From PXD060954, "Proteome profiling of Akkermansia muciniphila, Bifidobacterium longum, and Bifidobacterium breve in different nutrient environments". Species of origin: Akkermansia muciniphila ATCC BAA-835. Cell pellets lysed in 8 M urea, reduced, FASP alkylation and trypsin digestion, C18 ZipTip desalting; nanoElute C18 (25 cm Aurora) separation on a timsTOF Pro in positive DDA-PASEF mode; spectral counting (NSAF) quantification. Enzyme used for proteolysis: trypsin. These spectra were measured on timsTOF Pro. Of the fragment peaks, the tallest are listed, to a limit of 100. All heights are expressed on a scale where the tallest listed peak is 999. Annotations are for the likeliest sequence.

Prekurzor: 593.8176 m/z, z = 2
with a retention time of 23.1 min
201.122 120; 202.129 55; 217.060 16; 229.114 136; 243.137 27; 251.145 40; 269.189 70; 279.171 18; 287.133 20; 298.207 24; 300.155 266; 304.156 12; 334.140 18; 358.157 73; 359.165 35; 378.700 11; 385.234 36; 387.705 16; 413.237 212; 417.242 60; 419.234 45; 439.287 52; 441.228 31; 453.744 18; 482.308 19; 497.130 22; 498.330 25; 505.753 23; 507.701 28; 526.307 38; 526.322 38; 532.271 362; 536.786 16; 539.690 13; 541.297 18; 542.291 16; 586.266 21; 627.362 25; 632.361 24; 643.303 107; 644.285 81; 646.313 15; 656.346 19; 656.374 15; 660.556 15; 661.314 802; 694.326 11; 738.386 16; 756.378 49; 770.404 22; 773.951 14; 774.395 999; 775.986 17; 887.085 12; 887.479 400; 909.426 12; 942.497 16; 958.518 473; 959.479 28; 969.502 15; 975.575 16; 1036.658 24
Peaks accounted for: 304.156 (y2 +ER), 417.242 (y3 +L), 532.271 (y4 +D), 661.314 (y5 +E), 774.395 (y6 +L), 387.705 (y6²⁺), 887.479 (y7 +L), 958.518 (y8 +A), 229.114 (b2 +DL), 300.155 (b3 +A), 413.237 (b4 +L), 526.322 (b5 +L), 287.133 (y2-NH3), 643.303 (y5-H2O), 644.285 (y5-NH3), 756.378 (y6-H2O), 378.700 (y6-H2O²⁺), 201.122 (a2), 498.330 (a5), 358.157 (internal LED)
First choice: DLALLEDLER
Certainty: high
Mods: none
Elemental formula: C51H87N13O19
Bond coverage: 7 of 9
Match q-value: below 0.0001
Taxon: Akkermansia muciniphila